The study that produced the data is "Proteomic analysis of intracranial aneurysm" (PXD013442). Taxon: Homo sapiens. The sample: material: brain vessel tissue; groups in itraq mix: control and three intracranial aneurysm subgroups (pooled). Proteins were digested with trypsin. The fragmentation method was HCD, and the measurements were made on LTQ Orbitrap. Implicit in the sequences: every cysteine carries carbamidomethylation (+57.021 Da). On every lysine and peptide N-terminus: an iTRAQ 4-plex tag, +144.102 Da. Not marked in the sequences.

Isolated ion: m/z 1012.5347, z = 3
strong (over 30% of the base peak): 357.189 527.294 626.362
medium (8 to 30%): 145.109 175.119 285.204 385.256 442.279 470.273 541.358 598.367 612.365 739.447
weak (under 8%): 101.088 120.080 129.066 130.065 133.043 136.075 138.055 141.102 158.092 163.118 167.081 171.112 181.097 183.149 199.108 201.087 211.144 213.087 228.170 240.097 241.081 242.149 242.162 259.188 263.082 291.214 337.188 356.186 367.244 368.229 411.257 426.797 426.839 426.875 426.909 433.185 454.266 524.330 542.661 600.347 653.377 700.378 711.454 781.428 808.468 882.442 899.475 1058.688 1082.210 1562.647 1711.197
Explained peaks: 357.189 (b2), 527.294 (b4), 626.362 (b5), 470.273 (b3), 385.256 (y3), 739.447 (b6), 598.367 (a5), 442.279 (a3), 145.109 (whole tag), 612.365 (y10²⁺), 541.358 (y4), 175.119 (y1), 242.162 (b1), 899.475 (b7), 158.092 (y1-NH3), 368.229 (y3-NH3), 524.330 (y4-NH3), 183.149 (PI-CO internal), 181.097 (PT-H2O internal), 653.377 (y5-NH3), 199.108 (PT internal), 781.428 (y6-NH3), 171.112 (LG internal), 367.244 (y3-H2O), 211.144 (PI internal), 711.454 (a6), 201.087 (EA internal), 133.043 (immonium C(cam)), 242.149 (QL internal)
Sequence: PDLGVLCPTGCQLQEALLQQERPIR (90%)
Modifications: only the fixed ones
Molecular formula: C127[13C]3H219N38[15N]O40S2
Theoretical neutral mass: 3034.5814 Da
Error: +0.3 ppm
Cleavages seen: 11 of 24
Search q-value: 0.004
Species: Homo sapiens